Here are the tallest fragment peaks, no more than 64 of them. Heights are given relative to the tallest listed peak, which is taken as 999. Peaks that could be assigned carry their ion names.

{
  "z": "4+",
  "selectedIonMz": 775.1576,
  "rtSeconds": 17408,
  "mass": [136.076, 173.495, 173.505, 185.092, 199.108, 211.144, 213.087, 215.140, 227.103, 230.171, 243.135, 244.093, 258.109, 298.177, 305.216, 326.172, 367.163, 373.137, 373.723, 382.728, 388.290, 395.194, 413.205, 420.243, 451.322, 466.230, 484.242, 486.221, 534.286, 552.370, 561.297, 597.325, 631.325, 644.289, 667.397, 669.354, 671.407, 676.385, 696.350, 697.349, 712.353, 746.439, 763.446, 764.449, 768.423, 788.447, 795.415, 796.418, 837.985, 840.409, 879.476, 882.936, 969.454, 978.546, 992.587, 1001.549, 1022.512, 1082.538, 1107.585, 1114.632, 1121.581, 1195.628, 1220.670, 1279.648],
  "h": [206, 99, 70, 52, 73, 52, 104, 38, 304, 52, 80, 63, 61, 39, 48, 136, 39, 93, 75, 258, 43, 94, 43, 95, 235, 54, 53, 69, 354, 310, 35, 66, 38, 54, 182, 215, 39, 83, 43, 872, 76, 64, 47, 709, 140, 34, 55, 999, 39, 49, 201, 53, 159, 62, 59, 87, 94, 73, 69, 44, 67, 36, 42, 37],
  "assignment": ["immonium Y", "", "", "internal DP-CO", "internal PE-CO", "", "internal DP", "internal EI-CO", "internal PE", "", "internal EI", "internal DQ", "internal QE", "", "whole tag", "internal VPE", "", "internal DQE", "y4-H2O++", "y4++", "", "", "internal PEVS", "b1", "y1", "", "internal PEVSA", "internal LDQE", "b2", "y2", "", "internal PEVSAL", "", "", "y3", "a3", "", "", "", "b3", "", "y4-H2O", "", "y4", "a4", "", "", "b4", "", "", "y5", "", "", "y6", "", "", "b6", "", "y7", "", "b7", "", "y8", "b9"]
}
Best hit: [TMTpro]-DNYVPEVSALDQEIIEVDPDTK[TMTpro]
Match confidence: 99%
Mods: a TMTpro tag on the N-terminus and a TMTpro tag on K22 | Mass error: +0.4 ppm | Explained intensity: 80% | Bonds covered: 15 of 21 | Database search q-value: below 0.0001 | Source protein: Small ribosomal subunit protein eS17 (Rps17, P63276) | Protein positions: 82-103 | Precursor neutral mass: 3096.601 Da | Order not fixed by the main ion series: P5-E6, S8-A9, L10-I14

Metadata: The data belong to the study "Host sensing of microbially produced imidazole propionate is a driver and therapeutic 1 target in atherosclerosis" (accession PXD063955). Species sampled: Mus musculus. Proteolysis was carried out with trypsin. Fragmentation: HCD; instrument: Orbitrap Fusion.